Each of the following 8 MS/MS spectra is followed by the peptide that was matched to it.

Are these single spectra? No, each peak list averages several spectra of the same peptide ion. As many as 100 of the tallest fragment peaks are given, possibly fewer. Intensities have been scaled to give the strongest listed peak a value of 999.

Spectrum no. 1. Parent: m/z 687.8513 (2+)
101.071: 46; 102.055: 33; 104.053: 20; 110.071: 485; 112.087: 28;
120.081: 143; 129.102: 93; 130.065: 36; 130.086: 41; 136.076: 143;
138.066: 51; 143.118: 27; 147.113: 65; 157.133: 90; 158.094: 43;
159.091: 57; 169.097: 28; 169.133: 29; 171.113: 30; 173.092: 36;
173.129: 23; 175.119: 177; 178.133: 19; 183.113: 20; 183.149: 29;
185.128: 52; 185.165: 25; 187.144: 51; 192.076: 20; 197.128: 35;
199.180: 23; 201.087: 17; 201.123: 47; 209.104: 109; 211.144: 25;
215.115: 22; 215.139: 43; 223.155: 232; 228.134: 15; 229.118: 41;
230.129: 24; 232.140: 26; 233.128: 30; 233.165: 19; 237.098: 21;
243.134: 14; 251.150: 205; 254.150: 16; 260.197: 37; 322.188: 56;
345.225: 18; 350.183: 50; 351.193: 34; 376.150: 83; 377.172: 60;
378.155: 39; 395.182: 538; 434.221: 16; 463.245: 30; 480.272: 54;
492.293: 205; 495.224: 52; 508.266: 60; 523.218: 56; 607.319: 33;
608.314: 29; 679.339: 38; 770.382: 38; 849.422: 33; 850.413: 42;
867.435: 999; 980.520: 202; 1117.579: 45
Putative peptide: WAHLPYDFLGR
Chance of being right: 99%
Peak labels: [(110.07, "Imm-H"), (112.09, "Imm-R-NH3"), (120.08, "Imm-F"), (136.08, "Imm-Y"), (143.12, "int(LG-CO)"), (158.09, "y1-NH3"), (159.09, "Imm-W"), (171.11, "int(LG)"), (175.12, "y1"), (183.15, "int(LP-CO)"), (209.10, "int(AH)"), (211.14, "int(LP)"), (215.12, "y2-NH3"), (223.16, "int(HL-CO)"), (230.13, "a2"), (232.14, "y2"), (251.15, "int(HL)"), (322.19, "int(AHL)"), (345.23, "y3"), (376.15, "int(PYD)"), (377.17, "b3-H2O"), (395.18, "b3"), (434.22, "y7^2+"), (480.27, "a4"), (492.29, "y4"), (508.27, "b4"), (523.22, "int(PYDF)"), (607.32, "y5"), (679.34, "precursor-NH3^2+"), (770.38, "y6"), (849.42, "y7-H2O"), (850.41, "y7-NH3"), (867.44, "y7"), (980.52, "y8"), (1117.58, "y9")]

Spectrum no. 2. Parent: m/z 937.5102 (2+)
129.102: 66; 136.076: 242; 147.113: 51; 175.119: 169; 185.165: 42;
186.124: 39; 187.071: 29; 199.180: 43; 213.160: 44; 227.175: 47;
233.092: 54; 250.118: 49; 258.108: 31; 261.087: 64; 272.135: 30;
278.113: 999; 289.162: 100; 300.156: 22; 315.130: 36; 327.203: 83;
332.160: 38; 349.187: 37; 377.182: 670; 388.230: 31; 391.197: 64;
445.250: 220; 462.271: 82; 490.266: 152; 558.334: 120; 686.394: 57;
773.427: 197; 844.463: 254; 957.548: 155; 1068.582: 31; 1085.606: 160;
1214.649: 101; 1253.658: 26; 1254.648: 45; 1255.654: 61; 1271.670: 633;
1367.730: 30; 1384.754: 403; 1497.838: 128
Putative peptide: YNVILGEQLASQLGVNR
Chance of being right: 99%
Peak labels: [(136.08, "Imm-Y"), (175.12, "y1"), (185.17, "int(VI-CO)"), (187.07, "int(GE)"), (199.18, "int(IL-CO)"), (213.16, "int(VI)"), (227.18, "int(IL)"), (250.12, "a2"), (258.11, "int(EQ)"), (261.09, "b2-NH3"), (272.14, "y2-NH3"), (278.11, "b2"), (289.16, "y2"), (300.16, "int(LGE)"), (315.13, "int(GEQ)"), (327.20, "int(NVI)"), (349.19, "a3"), (377.18, "b3"), (388.23, "y3"), (445.25, "y4"), (462.27, "a4"), (490.27, "b4"), (558.33, "y5"), (686.39, "y6"), (773.43, "y7"), (844.46, "y8"), (957.55, "y9"), (1068.58, "y10-NH3"), (1085.61, "y10"), (1214.65, "y11"), (1253.66, "y12-H2O"), (1254.65, "y12-NH3"), (1255.65, "y12-NH3 iso1"), (1271.67, "y12"), (1367.73, "y13-NH3"), (1384.75, "y13"), (1497.84, "y14")]

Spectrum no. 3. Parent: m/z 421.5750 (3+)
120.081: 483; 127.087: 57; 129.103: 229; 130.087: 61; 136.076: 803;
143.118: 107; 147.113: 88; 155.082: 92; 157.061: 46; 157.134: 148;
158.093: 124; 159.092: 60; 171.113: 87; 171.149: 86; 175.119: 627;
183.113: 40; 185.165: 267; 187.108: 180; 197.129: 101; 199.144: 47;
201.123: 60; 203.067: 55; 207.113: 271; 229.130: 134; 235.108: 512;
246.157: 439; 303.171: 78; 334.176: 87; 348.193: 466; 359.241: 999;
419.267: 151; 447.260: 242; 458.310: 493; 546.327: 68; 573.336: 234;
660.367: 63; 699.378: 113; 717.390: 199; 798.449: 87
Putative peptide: YALVVGSDVLAR
Chance of being right: 99%
Peak labels: [(136.08, "Imm-Y"), (158.09, "y1-NH3"), (171.15, "int(VV-CO)"), (175.12, "y1"), (199.14, "int(VV)"), (203.07, "int(SD)"), (207.11, "a2"), (229.13, "y2-NH3"), (235.11, "b2"), (246.16, "y2"), (348.19, "b3"), (359.24, "y3"), (419.27, "a4"), (447.26, "b4"), (458.31, "y4"), (546.33, "b5"), (573.34, "y5"), (660.37, "y6"), (699.38, "y7-H2O"), (717.39, "y7"), (798.45, "y8-H2O")]

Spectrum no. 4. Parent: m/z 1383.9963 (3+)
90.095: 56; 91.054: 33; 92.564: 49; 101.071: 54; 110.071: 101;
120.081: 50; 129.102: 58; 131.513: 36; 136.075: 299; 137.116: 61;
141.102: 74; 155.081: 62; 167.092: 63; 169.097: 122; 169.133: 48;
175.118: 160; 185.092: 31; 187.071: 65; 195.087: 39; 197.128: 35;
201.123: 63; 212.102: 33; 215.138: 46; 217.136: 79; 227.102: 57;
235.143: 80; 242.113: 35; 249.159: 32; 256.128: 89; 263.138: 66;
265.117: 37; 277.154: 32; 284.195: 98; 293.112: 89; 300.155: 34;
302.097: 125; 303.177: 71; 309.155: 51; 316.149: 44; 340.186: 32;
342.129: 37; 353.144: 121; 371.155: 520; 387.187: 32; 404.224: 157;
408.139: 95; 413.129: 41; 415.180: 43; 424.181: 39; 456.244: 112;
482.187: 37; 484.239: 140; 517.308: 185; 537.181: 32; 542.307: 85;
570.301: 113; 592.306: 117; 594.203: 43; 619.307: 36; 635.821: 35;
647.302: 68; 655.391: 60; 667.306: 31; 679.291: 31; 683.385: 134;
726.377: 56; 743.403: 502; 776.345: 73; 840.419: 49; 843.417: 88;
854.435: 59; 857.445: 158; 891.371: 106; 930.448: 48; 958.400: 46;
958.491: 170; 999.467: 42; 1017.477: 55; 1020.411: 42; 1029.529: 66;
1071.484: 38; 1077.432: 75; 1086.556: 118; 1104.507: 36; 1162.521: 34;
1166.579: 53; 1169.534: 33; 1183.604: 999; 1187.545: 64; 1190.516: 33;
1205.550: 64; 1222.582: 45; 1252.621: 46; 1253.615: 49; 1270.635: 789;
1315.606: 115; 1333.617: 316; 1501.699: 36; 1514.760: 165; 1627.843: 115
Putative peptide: YVIGHLC(cam)SSSTQPASDIYEDEGILMISPGATNPELTQR
Chance of being right: 99%
Peak labels: [(101.07, "Imm-Q"), (110.07, "Imm-H"), (136.08, "Imm-Y"), (141.10, "int(PA-CO)"), (155.08, "int(PG)"), (167.09, "int(GH-CO)"), (169.10, "int(PA)"), (175.12, "y1"), (185.09, "int(SP)"), (187.07, "int(EG)"), (195.09, "int(GH)"), (197.13, "int(LT-H2O)"), (201.12, "int(IS)"), (212.10, "int(NP)"), (215.14, "int(LT)"), (227.10, "int(PE)"), (235.14, "a2"), (242.11, "int(SPG)"), (249.16, "int(IY-CO)"), (256.13, "int(PAS)"), (263.14, "b2"), (265.12, "int(YE-CO)"), (277.15, "int(IY)"), (284.20, "int(GIL)"), (293.11, "int(YE)"), (300.16, "int(EGI)"), (302.10, "int(DEG)"), (303.18, "y2"), (316.15, "int(SDI)"), (340.19, "int(PEL)"), (371.16, "int(PASD)"), (387.19, "int(ASDI)"), (404.22, "y3"), (408.14, "int(YED)"), (415.18, "int(DEGI)"), (484.24, "int(PASDI)"), (517.31, "y4"), (537.18, "int(YEDE)"), (542.31, "a5"), (570.30, "b5"), (592.31, "y11^2+"), (635.82, "y12^2+"), (647.30, "int(PASDIY)"), (655.39, "a6"), (667.31, "b12^2+"), (683.39, "b6"), (726.38, "y6-NH3"), (743.40, "y6"), (840.42, "y7-NH3"), (843.42, "b7"), (857.45, "y7"), (930.45, "b8"), (958.49, "y8"), (999.47, "b9-H2O"), (1017.48, "b9"), (1029.53, "y9"), (1086.56, "y10"), (1104.51, "b10"), (1166.58, "y11-NH3"), (1183.60, "y11"), (1187.55, "b11-H2O"), (1205.55, "b11"), (1252.62, "y12-H2O"), (1253.62, "y12-NH3"), (1270.64, "y12"), (1315.61, "b12-H2O"), (1333.62, "b12"), (1501.70, "b14"), (1514.76, "y14"), (1627.84, "y15")]

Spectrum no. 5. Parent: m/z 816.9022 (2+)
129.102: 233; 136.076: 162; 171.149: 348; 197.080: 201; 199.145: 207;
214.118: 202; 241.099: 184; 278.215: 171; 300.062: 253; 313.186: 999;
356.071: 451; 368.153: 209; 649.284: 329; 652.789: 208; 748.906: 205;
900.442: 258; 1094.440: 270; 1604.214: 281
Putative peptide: VVNIINAMEPEM(ox)EK
Chance of being right: 85%
Lower-ranked matches: anything else (15%)
Peak labels: [(129.10, "y1-H2O"), (171.15, "a2"), (199.15, "b2"), (214.12, "int(VN)"), (313.19, "b3"), (649.28, "y5"), (1094.44, "y9")]

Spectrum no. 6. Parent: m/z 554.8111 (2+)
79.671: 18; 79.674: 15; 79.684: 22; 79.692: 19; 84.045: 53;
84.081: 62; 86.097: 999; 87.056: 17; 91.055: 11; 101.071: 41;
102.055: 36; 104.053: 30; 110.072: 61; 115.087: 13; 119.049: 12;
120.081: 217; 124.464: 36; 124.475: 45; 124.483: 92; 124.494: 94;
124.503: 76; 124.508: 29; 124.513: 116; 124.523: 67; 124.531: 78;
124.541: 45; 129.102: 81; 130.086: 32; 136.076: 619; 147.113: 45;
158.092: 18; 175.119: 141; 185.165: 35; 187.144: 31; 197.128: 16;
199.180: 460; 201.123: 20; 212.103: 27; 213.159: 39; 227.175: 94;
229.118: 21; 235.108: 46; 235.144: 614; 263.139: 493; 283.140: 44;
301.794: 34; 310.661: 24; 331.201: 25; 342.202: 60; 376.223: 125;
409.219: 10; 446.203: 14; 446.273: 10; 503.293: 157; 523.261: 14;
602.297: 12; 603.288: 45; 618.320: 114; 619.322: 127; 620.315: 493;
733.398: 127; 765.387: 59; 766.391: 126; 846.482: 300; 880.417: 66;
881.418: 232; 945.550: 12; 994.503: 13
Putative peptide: YVLLPNAYR
Chance of being right: 99%
Peak labels: [(86.10, "Imm-L/I"), (87.06, "Imm-N"), (136.08, "Imm-Y"), (158.09, "y1-NH3"), (175.12, "y1"), (185.17, "int(VL-CO)"), (199.18, "int(LL-CO)"), (212.10, "int(PN)"), (213.16, "int(VL)"), (227.18, "int(LL)"), (235.11, "int(AY)"), (235.14, "a2"), (263.14, "b2"), (283.14, "int(PNA)"), (310.66, "y5^2+"), (376.22, "b3"), (409.22, "y3"), (446.20, "int(PNAY)"), (523.26, "y4"), (603.29, "y5-NH3"), (620.32, "y5"), (733.40, "y6"), (846.48, "y7"), (945.55, "y8")]

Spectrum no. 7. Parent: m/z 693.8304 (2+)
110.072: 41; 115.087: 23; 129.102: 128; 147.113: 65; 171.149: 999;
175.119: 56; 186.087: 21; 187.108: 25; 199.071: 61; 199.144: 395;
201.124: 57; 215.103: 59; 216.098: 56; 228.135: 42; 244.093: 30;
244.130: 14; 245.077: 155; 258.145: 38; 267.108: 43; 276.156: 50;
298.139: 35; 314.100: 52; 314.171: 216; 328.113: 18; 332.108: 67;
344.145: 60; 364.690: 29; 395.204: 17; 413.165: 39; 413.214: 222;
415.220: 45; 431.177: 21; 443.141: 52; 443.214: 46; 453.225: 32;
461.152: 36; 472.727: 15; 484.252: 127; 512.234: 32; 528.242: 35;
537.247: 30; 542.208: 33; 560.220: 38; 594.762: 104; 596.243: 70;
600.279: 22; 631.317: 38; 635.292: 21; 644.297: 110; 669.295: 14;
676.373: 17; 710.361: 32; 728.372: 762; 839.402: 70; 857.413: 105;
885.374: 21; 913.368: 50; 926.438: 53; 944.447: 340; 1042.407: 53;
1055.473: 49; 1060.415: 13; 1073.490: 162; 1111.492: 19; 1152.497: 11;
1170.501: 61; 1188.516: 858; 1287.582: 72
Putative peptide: VVDESEPFAHEK
Chance of being right: 99%
Peak labels: [(110.07, "Imm-H"), (129.10, "y1-H2O"), (147.11, "y1"), (171.15, "a2"), (187.11, "int(VD-CO)"), (199.14, "b2"), (215.10, "int(VD)"), (245.08, "int(DE)"), (258.15, "y2-H2O"), (267.11, "int(HE)"), (276.16, "y2"), (314.10, "int(DES-H2O)"), (314.17, "b3"), (332.11, "int(DES)"), (344.15, "int(VDE)"), (364.69, "y6^2+"), (395.20, "y3-H2O"), (413.21, "y3"), (415.22, "a4"), (431.18, "int(VDES)"), (443.21, "b4"), (453.23, "int(PFAH)"), (461.15, "int(DESE)"), (472.73, "y8^2+"), (484.25, "y4"), (512.23, "b5-H2O"), (528.24, "y9-H2O^2+"), (537.25, "y9^2+"), (594.76, "y10^2+"), (631.32, "y5"), (635.29, "y11-H2O^2+"), (644.30, "y11^2+"), (710.36, "y6-H2O"), (728.37, "y6"), (839.40, "y7-H2O"), (857.41, "y7"), (926.44, "y8-H2O"), (944.45, "y8"), (1055.47, "y9-H2O"), (1073.49, "y9"), (1170.50, "y10-H2O"), (1188.52, "y10"), (1287.58, "y11")]

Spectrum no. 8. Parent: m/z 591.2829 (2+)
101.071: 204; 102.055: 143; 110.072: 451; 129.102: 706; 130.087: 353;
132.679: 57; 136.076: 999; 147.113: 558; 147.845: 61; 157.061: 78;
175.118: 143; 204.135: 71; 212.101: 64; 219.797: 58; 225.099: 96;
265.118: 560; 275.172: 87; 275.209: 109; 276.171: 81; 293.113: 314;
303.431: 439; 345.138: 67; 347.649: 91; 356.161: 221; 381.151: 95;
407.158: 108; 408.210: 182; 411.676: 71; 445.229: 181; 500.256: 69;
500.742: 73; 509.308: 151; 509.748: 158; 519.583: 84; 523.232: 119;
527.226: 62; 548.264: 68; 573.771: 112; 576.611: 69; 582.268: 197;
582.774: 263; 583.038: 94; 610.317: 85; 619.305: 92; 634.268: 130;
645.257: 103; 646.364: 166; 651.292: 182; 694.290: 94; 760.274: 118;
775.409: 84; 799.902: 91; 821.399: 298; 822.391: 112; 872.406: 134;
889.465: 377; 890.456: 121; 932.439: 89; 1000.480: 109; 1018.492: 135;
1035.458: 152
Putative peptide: YENEHSFKK
Chance of being right: 99%
Peak labels: [(102.06, "Imm-E"), (110.07, "Imm-H"), (129.10, "y1-H2O"), (130.09, "y1-NH3"), (136.08, "Imm-Y"), (147.11, "y1"), (225.10, "int(HS)"), (265.12, "a2"), (275.21, "y2"), (276.17, "int(FK)"), (293.11, "b2"), (381.15, "int(NEH)"), (407.16, "b3"), (445.23, "y7^2+"), (500.26, "int(HSFK)"), (500.74, "y8-H2O^2+"), (509.31, "y4"), (509.75, "y8^2+"), (582.27, "precursor-H2O^2+"), (582.77, "precursor-NH3^2+"), (646.36, "y5"), (760.27, "b6"), (775.41, "y6"), (872.41, "y7-NH3"), (889.47, "y7"), (890.46, "y7 iso1"), (1000.48, "y8-H2O"), (1018.49, "y8"), (1035.46, "b8")]

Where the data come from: The sample was taken from Escherichia coli. Ions fragmented via HCD.